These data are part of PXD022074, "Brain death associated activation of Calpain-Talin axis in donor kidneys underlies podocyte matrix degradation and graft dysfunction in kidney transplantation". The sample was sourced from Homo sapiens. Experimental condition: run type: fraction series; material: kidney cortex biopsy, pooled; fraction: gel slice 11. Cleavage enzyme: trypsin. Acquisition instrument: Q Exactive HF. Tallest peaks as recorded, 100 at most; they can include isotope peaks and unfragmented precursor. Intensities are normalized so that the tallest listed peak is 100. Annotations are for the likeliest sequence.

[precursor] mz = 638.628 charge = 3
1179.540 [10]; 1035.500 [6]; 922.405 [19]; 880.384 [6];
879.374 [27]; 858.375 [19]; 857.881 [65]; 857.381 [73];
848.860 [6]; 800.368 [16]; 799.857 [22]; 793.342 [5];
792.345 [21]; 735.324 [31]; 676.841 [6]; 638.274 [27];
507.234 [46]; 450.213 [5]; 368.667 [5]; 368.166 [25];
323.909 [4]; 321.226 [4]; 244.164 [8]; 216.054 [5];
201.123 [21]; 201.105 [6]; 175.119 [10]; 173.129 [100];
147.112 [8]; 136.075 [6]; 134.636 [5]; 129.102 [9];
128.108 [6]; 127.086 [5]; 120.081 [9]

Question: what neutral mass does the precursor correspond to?
1912.862 Da, which is the difference m/z − 1.00728 multiplied by 3.

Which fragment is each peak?
y1 +R 175.119 | y4 +SGM 450.213 | y5 +G 507.234 | y7 +PM 735.324 | y7^2 368.166 | y8 +G 792.345 | y9 +S 879.374 | y13^2 676.841 | y15^2 +MD 799.857 | y16^2 +D 857.381 | b2 +SI 201.123 | b8 922.405 | b9 +L 1035.500 | b11 +SG 1179.540 | y16-17^2 848.860 | a2 173.129 | imm(F) 120.081 | y7^2+i 368.667 | y8+i 793.342 | y16^2+i 857.881 | y9+i 880.384

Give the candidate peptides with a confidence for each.
SIDMDRGFLSGPMGSGMR [99%]

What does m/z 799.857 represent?
The identity of the m/z 799.857 peak is y15^2: the last 15 residues (MDRGFLSGPMGSGMR), charge 2+.